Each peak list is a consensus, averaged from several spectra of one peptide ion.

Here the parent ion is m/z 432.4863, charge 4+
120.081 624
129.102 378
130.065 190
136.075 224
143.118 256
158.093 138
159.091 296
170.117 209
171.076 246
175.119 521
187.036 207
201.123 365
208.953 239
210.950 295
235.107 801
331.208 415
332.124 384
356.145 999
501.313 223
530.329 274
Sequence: KAPVEQWSAGATGLGVR
Reliability: uncertain, 60%
Assignments: y1 at 175.119; y3 at 331.208; y5 at 501.313; y1-NH3 at 158.093; imm(W) at 159.091

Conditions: This one is from Escherichia coli. Fragmentation technique: HCD.